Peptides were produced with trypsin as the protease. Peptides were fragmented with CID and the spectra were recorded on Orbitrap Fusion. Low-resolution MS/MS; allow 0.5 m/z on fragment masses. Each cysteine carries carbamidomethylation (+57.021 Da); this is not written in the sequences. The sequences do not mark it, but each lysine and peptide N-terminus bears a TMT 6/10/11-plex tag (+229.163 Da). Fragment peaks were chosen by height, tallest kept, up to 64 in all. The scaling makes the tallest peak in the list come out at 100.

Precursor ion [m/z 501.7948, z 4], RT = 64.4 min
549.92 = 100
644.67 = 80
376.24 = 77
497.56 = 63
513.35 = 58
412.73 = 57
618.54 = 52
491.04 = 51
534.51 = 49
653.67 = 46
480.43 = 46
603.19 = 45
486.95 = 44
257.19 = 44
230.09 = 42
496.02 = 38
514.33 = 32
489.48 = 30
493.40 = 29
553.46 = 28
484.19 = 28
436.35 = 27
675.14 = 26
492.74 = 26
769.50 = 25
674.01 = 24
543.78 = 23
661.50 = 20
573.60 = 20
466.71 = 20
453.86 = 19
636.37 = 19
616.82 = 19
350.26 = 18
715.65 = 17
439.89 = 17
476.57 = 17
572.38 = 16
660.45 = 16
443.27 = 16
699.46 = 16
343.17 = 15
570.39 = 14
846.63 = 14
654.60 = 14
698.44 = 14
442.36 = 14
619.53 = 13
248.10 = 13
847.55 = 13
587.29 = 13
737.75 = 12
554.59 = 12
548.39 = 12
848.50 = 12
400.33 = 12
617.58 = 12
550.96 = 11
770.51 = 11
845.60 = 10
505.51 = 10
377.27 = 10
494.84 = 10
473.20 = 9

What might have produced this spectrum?
* LVAGQAHAQVTWHK [very strong]

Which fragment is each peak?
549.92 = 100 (y(7)(2+))
644.67 = 80 (?)
376.24 = 77 (y(1))
497.56 = 63 (precursor-H2O(4+))
513.35 = 58 (y(2) or b(3))
412.73 = 57 (y(8)(3+))
618.54 = 52 (y(8)(2+))
491.04 = 51 (?)
534.51 = 49 (?)
653.67 = 46 (b(11)(2+))
480.43 = 46 (?)
603.19 = 45 (b(10)(2+))
486.95 = 44 (?)
257.19 = 44 (y(2)(2+) or b(3)(2+))
230.09 = 42 (?)
496.02 = 38 (?)
514.33 = 32 (?)
489.48 = 30 (b(8)(2+))
493.40 = 29 (?)
553.46 = 28 (b(9)(2+))
484.19 = 28 (?)
436.35 = 27 (?)
675.14 = 26 (?)
492.74 = 26 (?)
769.50 = 25 (b(6))
674.01 = 24 (?)
543.78 = 23 (?)
661.50 = 20 (?)
573.60 = 20 (?)
466.71 = 20 (?)
453.86 = 19 (b(7)(2+))
636.37 = 19 (?)
616.82 = 19 (?)
350.26 = 18 (?)
715.65 = 17 (?)
439.89 = 17 (?)
476.57 = 17 (?)
572.38 = 16 (?)
660.45 = 16 (?)
443.27 = 16 (?)
699.46 = 16 (y(3))
343.17 = 15 (b(1))
570.39 = 14 (b(4))
846.63 = 14 (?)
654.60 = 14 (?)
698.44 = 14 (b(5))
442.36 = 14 (b(2))
619.53 = 13 (?)
248.10 = 13 (?)
847.55 = 13 (?)
587.29 = 13 (?)
737.75 = 12 (?)
554.59 = 12 (?)
548.39 = 12 (?)
848.50 = 12 (?)
400.33 = 12 (?)
617.58 = 12 (?)
550.96 = 11 (?)
770.51 = 11 (b(6) M+1)
845.60 = 10 (?)
505.51 = 10 (?)
377.27 = 10 (y(1) M+1)
494.84 = 10 (?)
473.20 = 9 (?)

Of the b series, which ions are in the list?
b1, b2, b4, b5, b6, b7, b8, b9, b10 and b11.